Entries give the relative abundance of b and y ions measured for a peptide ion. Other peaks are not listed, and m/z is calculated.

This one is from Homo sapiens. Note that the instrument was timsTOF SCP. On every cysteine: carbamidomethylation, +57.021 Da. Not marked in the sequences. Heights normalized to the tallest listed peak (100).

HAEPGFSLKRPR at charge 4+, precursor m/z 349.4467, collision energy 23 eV
-----
272.172 -> 52 [y2+]
338.146 -> 88 [b3+]
378.746 -> 100 [y6++]
452.280 -> 59 [y7++]
480.791 -> 61 [y8++]
492.220 -> 49 [b5+]
529.317 -> 92 [y9++]
-----

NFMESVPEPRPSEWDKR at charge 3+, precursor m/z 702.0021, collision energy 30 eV
-----
262.119 -> 100 [b2+]
303.214 -> 58 [y2+]
393.159 -> 33 [b3+]
418.241 -> 16 [y3+]
522.202 -> 27 [b4+]
585.804 -> 58 [y9++]
609.234 -> 33 [b5+]
642.806 -> 70 [b11++]
698.852 -> 56 [y11++]
708.302 -> 77 [b6+]
748.386 -> 19 [y12++]
791.902 -> 55 [y13++]
805.355 -> 25 [b7+]
856.424 -> 60 [y14++]
917.448 -> 10 [y7+]
921.944 -> 59 [y15++]
-----

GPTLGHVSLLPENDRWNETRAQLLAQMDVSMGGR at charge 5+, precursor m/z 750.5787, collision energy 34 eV
-----
232.140 -> 12 [y2+]
256.129 -> 34 [b3+]
289.162 -> 9 [y3+]
369.213 -> 14 [b4+]
420.202 -> 22 [y4+]
426.235 -> 9 [b5+]
426.689 -> 17 [y8++]
431.743 -> 7 [b9++]
488.285 -> 6 [b10++]
507.234 -> 100 [y5+]
563.294 -> 12 [b6+]
606.303 -> 34 [y6+]
662.362 -> 24 [b7+]
703.350 -> 14 [y13++]
721.330 -> 17 [y7+]
749.394 -> 8 [b8+]
852.370 -> 12 [y8+]
862.478 -> 5 [b9+]
975.562 -> 8 [b10+]
980.429 -> 6 [y9+]
-----

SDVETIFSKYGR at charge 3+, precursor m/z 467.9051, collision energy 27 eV
-----
302.135 -> 50 [b3+]
305.669 -> 61 [y5++]
379.203 -> 100 [y6++]
395.204 -> 47 [y3+]
435.745 -> 68 [y7++]
486.269 -> 41 [y8++]
523.299 -> 38 [y4+]
550.790 -> 48 [y9++]
600.325 -> 58 [y10++]
610.331 -> 74 [y5+]
657.838 -> 62 [y11++]
757.399 -> 85 [y6+]
870.483 -> 32 [y7+]
1100.573 -> 20 [y9+]
-----

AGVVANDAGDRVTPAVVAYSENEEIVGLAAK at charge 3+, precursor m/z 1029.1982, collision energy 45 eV
-----
289.187 -> 23 [y3+]
327.203 -> 53 [b4+]
398.240 -> 100 [b5+]
402.271 -> 32 [y4+]
459.293 -> 27 [y5+]
558.361 -> 32 [y6+]
586.812 -> 45 [y11++]
613.810 -> 78 [b13++]
627.310 -> 26 [b7+]
662.336 -> 28 [b14++]
671.445 -> 36 [y7+]
697.855 -> 42 [b15++]
698.347 -> 30 [b8+]
747.389 -> 35 [b16++]
796.923 -> 6 [b17++]
800.488 -> 28 [y8+]
832.442 -> 32 [b18++]
1043.573 -> 31 [y10+]
1194.624 -> 34 [y23++]
1208.075 -> 33 [b24++]
-----

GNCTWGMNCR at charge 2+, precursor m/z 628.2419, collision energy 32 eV
-----
332.102 -> 34 [b3+]
335.150 -> 40 [y2+]
433.150 -> 17 [b4+]
449.193 -> 20 [y3+]
580.233 -> 17 [y4+]
637.254 -> 100 [y5+]
823.334 -> 44 [y6+]
924.381 -> 18 [y7+]
-----

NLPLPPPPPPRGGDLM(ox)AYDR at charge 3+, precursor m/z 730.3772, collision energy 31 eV
-----
325.187 -> 100 [b3+]
438.271 -> 93 [b4+]
535.324 -> 73 [b5+]
632.377 -> 61 [b6+]
633.798 -> 71 [y11++]
779.378 -> 78 [y14++]
784.366 -> 13 [y6+]
826.482 -> 10 [b8+]
827.904 -> 45 [y15++]
876.430 -> 100 [y16++]
932.972 -> 86 [y17++]
981.499 -> 80 [y18++]
-----

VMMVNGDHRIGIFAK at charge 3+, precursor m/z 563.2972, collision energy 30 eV
-----
218.150 -> 79 [y2+]
231.116 -> 53 [b2+]
362.157 -> 38 [b3+]
365.218 -> 43 [y3+]
471.288 -> 71 [y8++]
478.302 -> 29 [y4+]
520.742 -> 63 [b9++]
535.324 -> 33 [y5+]
557.312 -> 100 [y10++]
614.333 -> 75 [y11++]
648.408 -> 27 [y6+]
663.867 -> 53 [y12++]
729.388 -> 41 [y13++]
794.908 -> 63 [y14++]
804.509 -> 27 [y7+]
941.568 -> 20 [y8+]
1056.595 -> 21 [y9+]
-----

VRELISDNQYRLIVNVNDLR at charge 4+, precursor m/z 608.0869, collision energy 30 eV
-----
288.203 -> 84 [y2+]
349.713 -> 26 [b6++]
385.219 -> 76 [b3+]
403.230 -> 65 [y3+]
407.227 -> 39 [b7++]
464.248 -> 79 [b8++]
498.303 -> 100 [b4+]
517.273 -> 61 [y4+]
528.278 -> 37 [b9++]
609.809 -> 33 [b10++]
611.388 -> 57 [b5+]
616.341 -> 71 [y5+]
687.860 -> 53 [b11++]
687.896 -> 10 [y11++]
698.420 -> 30 [b6+]
730.384 -> 52 [y6+]
744.402 -> 43 [b12++]
800.944 -> 52 [b13++]
808.947 -> 32 [y13++]
813.446 -> 22 [b7+]
829.453 -> 5 [y7+]
850.478 -> 35 [b14++]
866.460 -> 24 [y14++]
907.500 -> 34 [b15++]
927.489 -> 16 [b8+]
1055.548 -> 20 [b9+]
1071.569 -> 32 [b18++]
-----